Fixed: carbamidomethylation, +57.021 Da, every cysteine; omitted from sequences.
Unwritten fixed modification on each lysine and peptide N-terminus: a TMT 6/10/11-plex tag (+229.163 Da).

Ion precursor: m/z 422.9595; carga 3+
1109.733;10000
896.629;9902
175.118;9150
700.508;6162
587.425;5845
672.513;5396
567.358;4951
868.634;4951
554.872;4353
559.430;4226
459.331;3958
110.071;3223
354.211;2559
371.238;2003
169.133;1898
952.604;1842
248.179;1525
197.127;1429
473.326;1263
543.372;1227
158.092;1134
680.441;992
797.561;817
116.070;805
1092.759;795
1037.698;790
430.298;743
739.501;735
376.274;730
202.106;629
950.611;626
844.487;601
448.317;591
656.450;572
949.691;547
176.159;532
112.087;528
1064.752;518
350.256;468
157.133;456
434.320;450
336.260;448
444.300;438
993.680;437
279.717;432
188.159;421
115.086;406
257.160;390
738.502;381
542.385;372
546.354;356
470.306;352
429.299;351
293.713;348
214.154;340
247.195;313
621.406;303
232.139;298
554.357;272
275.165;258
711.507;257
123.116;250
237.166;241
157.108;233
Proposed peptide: KIPVPVR [99%]
Matched intensity: 59%
Backbone bonds with an ion: 6 of 6
Protein: protein-synthesizing GTPase (NEMVEDRAFT_v1g187927, A7SBR9)
Residues: 239-245
Neutral mass: 1265.857 Da
Order not shown by the fragments: none
Fragment ions:
- b4, 896.629
- y1, 175.118
- b2, 700.508
- b1, 587.425
- a2, 672.513
- y5, 567.358
- a4, 868.634
- a1, 559.430
- y3-NH3, 354.211
- y3, 371.238
- internal PV-CO, 169.133
- internal PV, 197.127
- y1-NH3, 158.092
- y6, 680.441
- b3, 797.561
- imm R-NH3, 112.087
- b5, 993.680
- y2-NH3, 257.160
- y4, 470.306
- y1-H2O, 157.108

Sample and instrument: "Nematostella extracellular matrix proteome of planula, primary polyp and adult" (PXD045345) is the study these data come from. This one is from Nematostella vectensis. Experimental condition: material: decellularized mesoglea (extracellular matrix). Protein cleavage by trypsin. The instrument in this experiment was Q Exactive.